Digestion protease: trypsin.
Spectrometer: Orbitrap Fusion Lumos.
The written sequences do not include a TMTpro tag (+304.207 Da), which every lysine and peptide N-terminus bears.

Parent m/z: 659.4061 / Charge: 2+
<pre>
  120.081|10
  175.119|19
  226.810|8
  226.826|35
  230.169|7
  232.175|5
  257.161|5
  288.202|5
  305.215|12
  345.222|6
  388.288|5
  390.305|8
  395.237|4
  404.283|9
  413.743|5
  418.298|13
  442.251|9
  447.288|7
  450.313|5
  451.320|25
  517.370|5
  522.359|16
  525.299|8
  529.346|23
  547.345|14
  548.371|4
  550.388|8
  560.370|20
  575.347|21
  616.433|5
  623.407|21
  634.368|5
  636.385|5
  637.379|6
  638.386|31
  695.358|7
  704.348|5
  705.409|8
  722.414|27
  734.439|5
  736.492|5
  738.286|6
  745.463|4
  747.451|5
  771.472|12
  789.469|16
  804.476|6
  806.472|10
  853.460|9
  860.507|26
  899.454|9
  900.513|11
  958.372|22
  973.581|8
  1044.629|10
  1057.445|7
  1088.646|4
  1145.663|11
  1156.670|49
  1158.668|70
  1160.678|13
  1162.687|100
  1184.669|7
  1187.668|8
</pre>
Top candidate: IEIEAIAVR (moderate); alternatively LEIEAIAVR (very low)
Leucine and isoleucine cannot be told apart here.
Observed mass: 1316.798 Da
Annotation (best match):
<pre>
  120.081|10 <unassigned>
  175.119|19 <y1>
  226.810|8 <unassigned>
  226.826|35 <unassigned>
  230.169|7 <unassigned>
  232.175|5 <unassigned>
  257.161|5 <y2-NH3>
  288.202|5 <unassigned>
  305.215|12 <intact tag>
  345.222|6 <y3>
  388.288|5 <unassigned>
  390.305|8 <a1>
  395.237|4 <unassigned>
  404.283|9 <unassigned>
  413.743|5 <unassigned>
  418.298|13 <b1>
  442.251|9 <y8-NH3++>
  447.288|7 <unassigned>
  450.313|5 <unassigned>
  451.320|25 <unassigned>
  517.370|5 <unassigned>
  522.359|16 <unassigned>
  525.299|8 <unassigned>
  529.346|23 <y5>
  547.345|14 <b2>
  548.371|4 <unassigned>
  550.388|8 <unassigned>
  560.370|20 <unassigned>
  575.347|21 <unassigned>
  616.433|5 <unassigned>
  623.407|21 <unassigned>
  634.368|5 <unassigned>
  636.385|5 <unassigned>
  637.379|6 <unassigned>
  638.386|31 <unassigned>
  695.358|7 <unassigned>
  704.348|5 <unassigned>
  705.409|8 <unassigned>
  722.414|27 <unassigned>
  734.439|5 <unassigned>
  736.492|5 <unassigned>
  738.286|6 <unassigned>
  745.463|4 <unassigned>
  747.451|5 <unassigned>
  771.472|12 <y7>
  789.469|16 <b4>
  804.476|6 <unassigned>
  806.472|10 <unassigned>
  853.460|9 <unassigned>
  860.507|26 <b5>
  899.454|9 <unassigned>
  900.513|11 <y8>
  958.372|22 <unassigned>
  973.581|8 <b6>
  1044.629|10 <b7>
  1057.445|7 <unassigned>
  1088.646|4 <unassigned>
  1145.663|11 <unassigned>
  1156.670|49 <unassigned>
  1158.668|70 <unassigned>
  1160.678|13 <unassigned>
  1162.687|100 <unassigned>
  1184.669|7 <unassigned>
  1187.668|8 <unassigned>
</pre>
Further peaks fit a co-eluting peptide: VGNFMDDSAITAK, charge 3, m/z 659.69; its peaks: y1 451.320, y2 522.359, b3 575.347, y3 623.407, b4 722.414, y4 736.492, b5 853.460